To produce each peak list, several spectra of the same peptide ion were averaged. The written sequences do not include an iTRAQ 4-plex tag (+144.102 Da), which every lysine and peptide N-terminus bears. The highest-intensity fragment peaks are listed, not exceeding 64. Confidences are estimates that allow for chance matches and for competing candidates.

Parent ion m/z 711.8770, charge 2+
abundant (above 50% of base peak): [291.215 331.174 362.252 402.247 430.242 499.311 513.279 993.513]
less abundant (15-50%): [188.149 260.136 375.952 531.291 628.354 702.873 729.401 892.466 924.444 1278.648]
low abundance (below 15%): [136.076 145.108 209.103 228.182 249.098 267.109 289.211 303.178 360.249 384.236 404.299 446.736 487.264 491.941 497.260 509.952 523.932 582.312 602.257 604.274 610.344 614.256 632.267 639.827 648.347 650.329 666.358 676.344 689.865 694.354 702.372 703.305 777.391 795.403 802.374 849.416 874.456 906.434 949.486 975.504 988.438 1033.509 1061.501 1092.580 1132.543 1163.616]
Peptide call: DAVTYTEHAK
Posterior probability: 99%
Order not shown by the fragments: none
Peak annotations: 291.215: y1 +K | 362.252: y2 +A | 499.311: y3 +H | 628.354: y4 +E | 729.401: y5 +T | 892.466: y6 +Y | 446.736: y6 2+ | 993.513: y7 +T | 497.260: y7 2+ | 1092.580: y8 +V | 1163.616: y9 +A | 582.312: y9 2+ | 260.136: b1 +D | 331.174: b2 +A | 430.242: b3 +V | 531.291: b4 +T | 694.354: b5 +Y | 795.403: b6 +T | 924.444: b7 +E | 1061.501: b8 +H | 1132.543: b9 +A | 610.344: y4-H2O | 874.456: y6-H2O | 975.504: y7-H2O | 513.279: b4-H2O | 676.344: b5-H2O | 777.391: b6-H2O | 906.434: b7-H2O | 303.178: a2 | 402.247: a3 | 666.358: a5 | 1033.509: a8 | 702.873: p-H2O 2+ | 209.103: internal HA | 249.098: internal EH-H2O | 267.109: internal EH | 136.076: immonium Y | 145.108: whole tag

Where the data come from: The sample under study is from Plasmodium falciparum. Method used for fragmentation: HCD.